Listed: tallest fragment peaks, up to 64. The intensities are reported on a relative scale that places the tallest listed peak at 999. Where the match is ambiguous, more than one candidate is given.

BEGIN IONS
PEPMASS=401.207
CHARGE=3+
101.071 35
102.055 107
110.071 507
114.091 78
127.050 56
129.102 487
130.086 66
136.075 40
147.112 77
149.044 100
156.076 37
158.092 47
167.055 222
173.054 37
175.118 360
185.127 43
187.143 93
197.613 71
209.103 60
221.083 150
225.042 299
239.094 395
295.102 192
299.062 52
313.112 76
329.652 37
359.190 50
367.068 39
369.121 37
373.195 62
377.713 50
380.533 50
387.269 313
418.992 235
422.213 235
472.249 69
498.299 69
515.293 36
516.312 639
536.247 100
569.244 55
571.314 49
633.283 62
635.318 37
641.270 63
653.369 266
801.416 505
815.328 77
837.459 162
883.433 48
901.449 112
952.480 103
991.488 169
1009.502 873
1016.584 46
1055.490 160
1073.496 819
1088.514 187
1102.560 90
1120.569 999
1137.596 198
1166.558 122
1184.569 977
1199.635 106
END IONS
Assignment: KGDM[Oxidation]THELVR (confidence 99%)
Modifications: oxidation on M4; Elemental formula: C49H84N16O17S; Calculated monoisotopic mass: 1200.5921 Da; Matched intensity: 39%; Bond coverage: 7 of 9; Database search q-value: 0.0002; Protein match: Tensin-1 (TNS1, Q9HBL0); Position in protein: 1620-1629; Order taken from the database: G2-D3, L8-V9
Fragment annotation: 102.055 (imm(E)) | 110.071 (imm(H)) | 158.092 (y1-NH3) | 175.118 (y1) | 377.713 (y6++) | 387.269 (y3) | 498.299 (y4-H2O) | 516.312 (y4) | 653.369 (y5) | 815.328 (b7) | 837.459 (y7-CH4SO) | 883.433 (y7-H2O) | 901.449 (y7) | 952.480 (y8-CH4SO) | 1009.502 (y9-CH4SO) | 1055.490 (y9-H2O) | 1073.496 (y9)

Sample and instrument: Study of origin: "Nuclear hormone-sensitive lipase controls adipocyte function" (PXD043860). Origin (species): Homo sapiens. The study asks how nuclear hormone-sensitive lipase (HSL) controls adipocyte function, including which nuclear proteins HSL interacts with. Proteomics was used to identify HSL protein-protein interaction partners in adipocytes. Protein digestion was performed with trypsin. Instrument: Q Exactive. Where isotope peaks gave a fragment's charge, it was converted to its singly charged m/z.